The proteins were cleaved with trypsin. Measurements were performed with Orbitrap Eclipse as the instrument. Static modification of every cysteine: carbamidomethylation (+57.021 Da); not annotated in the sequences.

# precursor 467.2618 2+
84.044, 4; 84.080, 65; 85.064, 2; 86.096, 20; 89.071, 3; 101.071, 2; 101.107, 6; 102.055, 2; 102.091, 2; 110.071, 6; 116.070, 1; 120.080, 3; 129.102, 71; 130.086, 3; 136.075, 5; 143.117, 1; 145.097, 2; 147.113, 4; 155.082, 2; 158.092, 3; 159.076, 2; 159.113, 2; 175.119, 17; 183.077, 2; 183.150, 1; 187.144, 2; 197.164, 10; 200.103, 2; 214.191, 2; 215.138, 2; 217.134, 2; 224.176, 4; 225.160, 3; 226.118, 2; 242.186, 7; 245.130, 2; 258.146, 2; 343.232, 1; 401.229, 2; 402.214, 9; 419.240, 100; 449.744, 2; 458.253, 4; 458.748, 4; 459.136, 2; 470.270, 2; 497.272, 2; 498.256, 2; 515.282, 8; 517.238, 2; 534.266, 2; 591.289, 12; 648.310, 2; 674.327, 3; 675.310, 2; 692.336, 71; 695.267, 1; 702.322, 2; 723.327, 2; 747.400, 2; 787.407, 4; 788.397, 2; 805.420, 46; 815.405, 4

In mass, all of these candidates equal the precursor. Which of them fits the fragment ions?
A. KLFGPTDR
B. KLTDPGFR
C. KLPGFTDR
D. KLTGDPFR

D, sequence KLTGDPFR. How many b and y ions match? 4 for A, 7 for B, 4 for C and 10 for D.

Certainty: 99%
Marked peaks:
  84.080 Imm-K-NH3
  86.096 Imm-L/I
  101.107 a1
  120.080 Imm-F
  158.092 y1-NH3
  159.076 int. TG
  175.119 y1
  187.144 int. LT-CO
  214.191 a2
  215.138 int. LT
  217.134 int. PF-CO
  224.176 b2-H2O
  225.160 b2-NH3
  242.186 b2
  245.130 int. PF
  258.146 b5++
  343.232 b3
  401.229 y3-H2O
  402.214 y3-NH3
  419.240 y3
  458.253 p-H2O++
  458.748 p-NH3++
  497.272 b5-H2O
  498.256 b5-NH3
  515.282 b5
  517.238 y4-NH3
  534.266 y4
  591.289 y5
  674.327 y6-H2O
  675.310 y6-NH3
  692.336 y6
  787.407 y7-H2O
  788.397 y7-NH3
  805.420 y7